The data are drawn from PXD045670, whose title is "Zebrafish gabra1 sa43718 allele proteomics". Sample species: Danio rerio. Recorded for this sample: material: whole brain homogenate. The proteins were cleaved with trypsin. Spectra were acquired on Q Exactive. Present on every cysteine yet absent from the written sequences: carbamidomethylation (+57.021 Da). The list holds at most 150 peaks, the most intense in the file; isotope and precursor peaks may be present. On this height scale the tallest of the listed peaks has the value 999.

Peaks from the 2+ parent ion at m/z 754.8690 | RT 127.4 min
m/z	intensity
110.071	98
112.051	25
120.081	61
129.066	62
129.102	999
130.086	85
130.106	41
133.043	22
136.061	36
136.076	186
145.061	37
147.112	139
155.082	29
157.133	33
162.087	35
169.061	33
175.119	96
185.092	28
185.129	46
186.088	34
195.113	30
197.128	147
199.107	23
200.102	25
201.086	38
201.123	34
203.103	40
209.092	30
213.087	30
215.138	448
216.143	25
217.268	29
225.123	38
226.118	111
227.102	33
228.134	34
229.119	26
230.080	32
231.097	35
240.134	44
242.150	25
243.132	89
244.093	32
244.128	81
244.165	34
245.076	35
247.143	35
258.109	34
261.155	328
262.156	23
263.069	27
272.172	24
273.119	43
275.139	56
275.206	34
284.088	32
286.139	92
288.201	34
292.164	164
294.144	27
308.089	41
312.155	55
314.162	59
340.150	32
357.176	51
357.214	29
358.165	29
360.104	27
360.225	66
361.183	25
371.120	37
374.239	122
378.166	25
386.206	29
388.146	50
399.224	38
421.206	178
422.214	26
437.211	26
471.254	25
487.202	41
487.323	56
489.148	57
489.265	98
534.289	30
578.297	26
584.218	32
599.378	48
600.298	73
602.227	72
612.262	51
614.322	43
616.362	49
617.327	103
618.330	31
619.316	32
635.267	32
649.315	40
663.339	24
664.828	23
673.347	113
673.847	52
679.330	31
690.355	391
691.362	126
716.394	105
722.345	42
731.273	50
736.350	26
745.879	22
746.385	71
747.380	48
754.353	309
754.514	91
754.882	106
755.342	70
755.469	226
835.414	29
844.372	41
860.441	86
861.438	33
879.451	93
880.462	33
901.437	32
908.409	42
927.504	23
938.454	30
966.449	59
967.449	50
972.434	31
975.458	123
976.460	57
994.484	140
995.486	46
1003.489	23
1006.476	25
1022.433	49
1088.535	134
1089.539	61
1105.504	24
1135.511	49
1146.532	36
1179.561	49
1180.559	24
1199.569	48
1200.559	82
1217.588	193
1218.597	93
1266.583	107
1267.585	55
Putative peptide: EISGQDYVQEVNK, probability 0.99
Modified residues: none
Calculated monoisotopic mass: 1507.7155 Da
Intensity explained: 40%
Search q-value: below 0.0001
Protein: Phosducin-like protein 3 (pdcl3, Q6P268)
Taxon: Danio rerio
Precursor neutral mass: 1507.723 Da
Assigned peaks: 129.102 = y1-H2O, 215.138 = a2, 690.355 = y12++, 261.155 = y2, 136.076 = imm(Y), 994.484 = y8, 147.112 = y1, 1266.583 = y11, 716.394 = y6, 617.327 = y5, 489.265 = y4, 879.451 = y7, 243.132 = b2, 130.086 = y1-NH3, 244.128 = y2-NH3, 600.298 = y5-NH3, 360.225 = y3, 1267.585 = y11 iso1, 312.155 = b3-H2O, 357.176 = internal VQE, 612.262 = b6-H2O, 388.146 = internal SGQD, 1179.561 = y10, 995.486 = y8 iso1, 273.119 = internal SGQ, 130.106 = y1-H2O iso1, 225.123 = b2-H2O, 880.462 = y7 iso1, 618.330 = y5 iso1, 216.143 = a2 iso1, 378.166 = internal DYV, 471.254 = y4-H2O, 1105.504 = y9-NH3, 1180.559 = y10 iso1, 262.156 = y2 iso1